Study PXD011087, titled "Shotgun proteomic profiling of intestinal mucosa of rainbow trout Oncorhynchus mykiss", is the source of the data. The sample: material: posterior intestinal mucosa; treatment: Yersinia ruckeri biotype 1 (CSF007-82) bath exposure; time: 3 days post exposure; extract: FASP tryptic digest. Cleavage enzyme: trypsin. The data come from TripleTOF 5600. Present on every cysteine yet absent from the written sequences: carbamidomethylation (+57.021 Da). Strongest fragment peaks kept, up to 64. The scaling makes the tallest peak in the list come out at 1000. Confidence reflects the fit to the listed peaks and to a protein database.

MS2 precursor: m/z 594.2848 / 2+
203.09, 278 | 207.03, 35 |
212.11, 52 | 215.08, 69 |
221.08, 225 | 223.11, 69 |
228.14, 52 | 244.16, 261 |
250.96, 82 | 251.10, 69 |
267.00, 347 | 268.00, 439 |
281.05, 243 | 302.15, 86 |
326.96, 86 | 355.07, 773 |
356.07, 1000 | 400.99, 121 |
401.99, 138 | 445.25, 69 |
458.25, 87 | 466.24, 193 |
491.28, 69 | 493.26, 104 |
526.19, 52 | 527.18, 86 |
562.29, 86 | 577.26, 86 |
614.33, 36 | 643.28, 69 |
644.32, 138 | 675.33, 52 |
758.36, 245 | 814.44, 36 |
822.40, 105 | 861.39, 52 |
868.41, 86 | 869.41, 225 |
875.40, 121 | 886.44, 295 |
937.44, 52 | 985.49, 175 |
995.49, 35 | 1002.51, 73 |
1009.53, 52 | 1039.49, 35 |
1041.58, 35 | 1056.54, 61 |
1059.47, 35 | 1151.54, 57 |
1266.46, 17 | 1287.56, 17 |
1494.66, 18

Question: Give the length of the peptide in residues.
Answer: 11 amino acid residues.

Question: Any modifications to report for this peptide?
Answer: No reportable modification.

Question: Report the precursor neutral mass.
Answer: It comes to 1186.555 Da, via (m/z − 1.00728) × 2.

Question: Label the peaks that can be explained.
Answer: 203.09 (b2) | 244.16 (y2) | 302.15 (b3) | 458.25 (y4) | 493.26 (y9(2+)) | 644.32 (y6) | 758.36 (y7) | 868.41 (y8-H2O) | 869.41 (y8-NH3) | 886.44 (y8) | 985.49 (y9) | 1039.49 (y10-NH3) | 1056.54 (y10)

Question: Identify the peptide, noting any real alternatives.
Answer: MAVQNGEDVPK
P(correct): 0.90

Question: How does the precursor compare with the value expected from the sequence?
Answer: Computed m/z 594.2899, giving -8.6 ppm error.

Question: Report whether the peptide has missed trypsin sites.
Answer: None were missed.

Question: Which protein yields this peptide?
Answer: Cholesterol 24-hydroxylase (A0A8C7M655), residues 281 to 291; number of other genes with the same peptide: 32.

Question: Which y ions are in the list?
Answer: y2, y4, y6, y7, y8, y9 and y10.